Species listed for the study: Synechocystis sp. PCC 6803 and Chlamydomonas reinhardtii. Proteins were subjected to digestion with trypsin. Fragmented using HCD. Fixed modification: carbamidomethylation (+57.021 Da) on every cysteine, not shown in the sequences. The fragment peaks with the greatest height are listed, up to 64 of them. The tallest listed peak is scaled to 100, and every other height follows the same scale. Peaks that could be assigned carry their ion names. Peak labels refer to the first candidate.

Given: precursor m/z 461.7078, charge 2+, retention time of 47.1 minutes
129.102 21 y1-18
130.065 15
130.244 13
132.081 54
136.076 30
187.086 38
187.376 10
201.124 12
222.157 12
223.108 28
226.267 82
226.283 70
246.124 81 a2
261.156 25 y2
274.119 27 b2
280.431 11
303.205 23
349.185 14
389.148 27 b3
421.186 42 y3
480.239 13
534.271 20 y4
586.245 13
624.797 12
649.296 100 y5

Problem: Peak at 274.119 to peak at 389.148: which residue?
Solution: Delta = 115.029; match: aspartate (D) (residue mass 115.027).

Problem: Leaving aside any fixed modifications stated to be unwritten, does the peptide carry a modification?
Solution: Negative.

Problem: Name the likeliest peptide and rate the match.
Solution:
  SWDICNK: 98%

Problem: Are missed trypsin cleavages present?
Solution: The peptide contains none.

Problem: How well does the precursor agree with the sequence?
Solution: Against the calculated m/z of 461.7080, the error is -0.4 ppm.